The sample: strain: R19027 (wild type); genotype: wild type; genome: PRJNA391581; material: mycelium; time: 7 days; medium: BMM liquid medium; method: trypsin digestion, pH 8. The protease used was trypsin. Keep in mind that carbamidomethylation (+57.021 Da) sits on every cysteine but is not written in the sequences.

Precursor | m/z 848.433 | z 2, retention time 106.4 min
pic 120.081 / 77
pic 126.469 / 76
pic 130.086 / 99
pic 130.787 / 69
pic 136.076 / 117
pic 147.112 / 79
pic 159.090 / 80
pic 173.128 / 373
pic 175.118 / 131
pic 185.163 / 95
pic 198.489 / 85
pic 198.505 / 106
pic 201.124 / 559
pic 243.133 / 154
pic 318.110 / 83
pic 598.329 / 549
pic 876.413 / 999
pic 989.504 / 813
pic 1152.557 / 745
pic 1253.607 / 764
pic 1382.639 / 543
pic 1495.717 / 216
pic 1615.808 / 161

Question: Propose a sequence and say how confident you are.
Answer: SLLETYIYDYFLR
Assignment confidence: 0.99

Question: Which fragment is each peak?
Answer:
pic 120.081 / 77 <immonium F>
pic 126.469 / 76 <none>
pic 130.086 / 99 <none>
pic 130.787 / 69 <none>
pic 136.076 / 117 <immonium Y>
pic 147.112 / 79 <none>
pic 159.090 / 80 <none>
pic 173.128 / 373 <a2>
pic 175.118 / 131 <y1>
pic 185.163 / 95 <none>
pic 198.489 / 85 <none>
pic 198.505 / 106 <none>
pic 201.124 / 559 <b2>
pic 243.133 / 154 <internal-LE>
pic 318.110 / 83 <none>
pic 598.329 / 549 <y4>
pic 876.413 / 999 <y6>
pic 989.504 / 813 <y7>
pic 1152.557 / 745 <y8>
pic 1253.607 / 764 <y9>
pic 1382.639 / 543 <y10>
pic 1495.717 / 216 <y11>
pic 1615.808 / 161 <none>

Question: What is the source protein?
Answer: SOM1 protein (SMACR_07653, A0A8S8ZEI5), residues 66 to 78.